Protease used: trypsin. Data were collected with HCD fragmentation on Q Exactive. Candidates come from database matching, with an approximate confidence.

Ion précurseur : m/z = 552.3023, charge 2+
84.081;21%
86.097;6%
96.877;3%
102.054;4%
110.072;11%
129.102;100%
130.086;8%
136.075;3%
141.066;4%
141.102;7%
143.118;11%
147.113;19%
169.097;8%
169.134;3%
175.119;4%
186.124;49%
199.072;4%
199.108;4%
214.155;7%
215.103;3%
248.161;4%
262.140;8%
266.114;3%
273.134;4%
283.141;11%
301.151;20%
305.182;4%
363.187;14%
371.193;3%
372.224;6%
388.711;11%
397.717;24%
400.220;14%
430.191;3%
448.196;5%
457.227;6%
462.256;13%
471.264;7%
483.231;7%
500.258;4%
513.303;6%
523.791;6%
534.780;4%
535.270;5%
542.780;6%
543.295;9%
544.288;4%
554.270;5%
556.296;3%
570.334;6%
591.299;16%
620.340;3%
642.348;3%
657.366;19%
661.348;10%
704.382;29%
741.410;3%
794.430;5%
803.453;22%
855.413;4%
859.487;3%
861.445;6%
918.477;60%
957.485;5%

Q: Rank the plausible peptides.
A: GKDVIEVTDK [very high]

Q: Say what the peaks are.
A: 147.113 is y(1)+; 262.140 is y(2)+; 363.187 is y(3)+; 462.256 is y(4)+; 591.299 is y(5)+; 704.382 is y(6)+; 803.453 is y(7)+; 918.477 is y(8)+; 523.791 is y(9)++; 186.124 is b(2)+; 301.151 is b(3)+; 400.220 is b(4)+; 513.303 is b(5)+; 642.348 is b(6)+; 741.410 is b(7)+; 957.485 is b(9)+; 129.102 is y(1)-H2O+; 130.086 is y(1)-NH3+; 169.097 is b(2)-NH3+; 283.141 is b(3)-H2O+; 372.224 is a(4)+; 543.295 is parent-H2O++; 215.103 is internal-DV; 457.227 is internal-DVIE; 84.081 is imm K-NH3; 86.097 is imm L/I; 102.054 is imm E

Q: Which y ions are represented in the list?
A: y1, y2, y3, y4, y5, y6, y7, y8 and y9.

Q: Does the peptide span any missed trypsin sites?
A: 1 skipped, after K2.